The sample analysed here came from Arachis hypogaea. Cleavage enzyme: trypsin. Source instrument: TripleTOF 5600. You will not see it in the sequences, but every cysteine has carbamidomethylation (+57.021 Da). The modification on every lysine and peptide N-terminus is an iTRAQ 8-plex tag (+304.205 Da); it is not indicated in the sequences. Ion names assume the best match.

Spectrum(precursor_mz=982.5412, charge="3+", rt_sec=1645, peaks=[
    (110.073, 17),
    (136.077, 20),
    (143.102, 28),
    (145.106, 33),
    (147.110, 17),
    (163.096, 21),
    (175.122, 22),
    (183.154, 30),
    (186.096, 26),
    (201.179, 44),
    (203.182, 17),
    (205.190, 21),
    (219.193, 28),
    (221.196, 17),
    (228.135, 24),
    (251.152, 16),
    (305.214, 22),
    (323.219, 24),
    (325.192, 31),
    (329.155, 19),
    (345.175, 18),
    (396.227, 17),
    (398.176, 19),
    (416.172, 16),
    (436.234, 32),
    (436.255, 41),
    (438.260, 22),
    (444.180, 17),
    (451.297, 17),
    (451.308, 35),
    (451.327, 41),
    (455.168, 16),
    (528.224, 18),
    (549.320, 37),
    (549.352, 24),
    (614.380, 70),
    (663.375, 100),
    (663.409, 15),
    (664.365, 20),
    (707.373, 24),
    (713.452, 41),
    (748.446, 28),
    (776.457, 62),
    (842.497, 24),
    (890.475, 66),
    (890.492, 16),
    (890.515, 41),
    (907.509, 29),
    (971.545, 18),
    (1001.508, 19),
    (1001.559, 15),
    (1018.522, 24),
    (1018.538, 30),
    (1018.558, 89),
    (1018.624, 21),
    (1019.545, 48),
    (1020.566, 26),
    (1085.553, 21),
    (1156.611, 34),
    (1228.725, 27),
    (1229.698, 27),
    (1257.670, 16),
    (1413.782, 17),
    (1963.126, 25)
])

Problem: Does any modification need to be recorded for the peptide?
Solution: No, none to report.

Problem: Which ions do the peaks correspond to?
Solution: 451.327 = y(1); 614.380 = y(2); 713.452 = y(3); 842.497 = y(4); 971.545 = y(5); 1156.611 = y(7); 1257.670 = y(8); 1085.553 = y(17) 2+; 436.255 = b(1); 663.375 = b(3); 776.457 = b(4); 890.515 = b(5); 1018.558 = b(6); 1228.725 = b(8); 1413.782 = b(10); 396.227 = int PINA; 136.077 = imm. Y; 305.214 = cleaved tag

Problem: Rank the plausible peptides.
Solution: MLNLNQPINASSTTANEEVYK
Confidence: 0.99

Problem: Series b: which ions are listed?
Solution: b1, b3, b4, b5, b6, b8 and b10.

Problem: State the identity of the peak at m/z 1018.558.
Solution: m/z 1018.558 represents b(6), namely the first 6 residues (MLNLNQ), charge 1+.

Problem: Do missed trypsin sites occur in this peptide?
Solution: Count: 0.

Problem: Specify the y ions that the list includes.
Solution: y1, y2, y3, y4, y5, y7, y8 and y17.